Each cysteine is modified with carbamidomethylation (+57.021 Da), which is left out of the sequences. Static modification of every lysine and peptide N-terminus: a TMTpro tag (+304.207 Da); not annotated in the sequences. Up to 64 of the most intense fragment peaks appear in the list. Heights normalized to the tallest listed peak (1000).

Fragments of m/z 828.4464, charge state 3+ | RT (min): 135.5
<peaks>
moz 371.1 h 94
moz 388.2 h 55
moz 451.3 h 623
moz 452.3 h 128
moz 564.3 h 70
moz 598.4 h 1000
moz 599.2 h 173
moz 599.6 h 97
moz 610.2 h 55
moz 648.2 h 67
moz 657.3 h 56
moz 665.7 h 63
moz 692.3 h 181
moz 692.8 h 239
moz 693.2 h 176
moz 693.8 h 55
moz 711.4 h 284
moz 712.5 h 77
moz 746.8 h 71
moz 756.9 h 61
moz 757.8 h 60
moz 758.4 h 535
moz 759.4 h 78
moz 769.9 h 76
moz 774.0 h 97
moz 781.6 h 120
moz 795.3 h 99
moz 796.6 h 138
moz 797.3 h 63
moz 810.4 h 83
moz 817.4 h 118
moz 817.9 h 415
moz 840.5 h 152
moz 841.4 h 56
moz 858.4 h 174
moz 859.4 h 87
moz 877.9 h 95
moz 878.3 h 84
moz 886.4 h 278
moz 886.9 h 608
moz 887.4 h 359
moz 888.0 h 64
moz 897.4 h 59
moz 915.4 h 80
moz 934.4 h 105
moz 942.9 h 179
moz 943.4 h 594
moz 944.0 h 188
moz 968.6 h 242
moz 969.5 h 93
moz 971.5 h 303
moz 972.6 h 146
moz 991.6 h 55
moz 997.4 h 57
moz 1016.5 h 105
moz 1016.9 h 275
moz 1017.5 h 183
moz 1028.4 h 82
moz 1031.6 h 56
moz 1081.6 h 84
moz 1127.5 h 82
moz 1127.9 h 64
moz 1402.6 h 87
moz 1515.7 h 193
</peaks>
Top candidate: M(+15.99)SATFIGN(+0.98)STAIQELFK - moderate
Precursor neutral mass: 2482.317 Da
Explained peaks: y2 598.4, y1 451.3, b14++ or y13++ 886.9, b15++ 943.4, b12++ 758.4, b6 971.5, b4 or y3 711.4, y5 968.6, b11-H2O++ 692.8, b12 1515.7, b16++ 1017.5, b5 858.4, y2 13C 599.2, y4 840.5, b6 13C 972.6, b15-H2O++ 934.4, y16++ 1016.5, y5 13C 969.5, b5 13C 859.4, b11 1402.6, y6 1081.6, b7 1028.4, y11++ 756.9, y4 13C 841.4, b10-H2O++ 657.3, b3 610.2

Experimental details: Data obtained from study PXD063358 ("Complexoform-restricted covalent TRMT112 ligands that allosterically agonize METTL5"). organism=Homo sapiens. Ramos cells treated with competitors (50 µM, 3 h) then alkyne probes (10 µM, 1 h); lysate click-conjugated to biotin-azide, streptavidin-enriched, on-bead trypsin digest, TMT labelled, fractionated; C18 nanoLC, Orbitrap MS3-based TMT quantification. The sample: strain: Ramos; material: cells; extract: streptavidin enrichment of probe-labelled proteins (protein-directed ABPP); method: TMT multiplex, MS3, Orbitrap; multiplexed conditions: DMSO or competitors FWG-1A, FWG-1B, FWG-2A, FWG-2B (50 µM, 3 h) followed by alkyne probes FWG-3A, FWG-3B, FWG-4A, FWG-4B (10 µM, 1 h); fraction: 10. Digestion of the proteins employed trypsin. The data were collected using CID fragmentation. Low-resolution MS/MS; allow 0.5 m/z on fragment masses.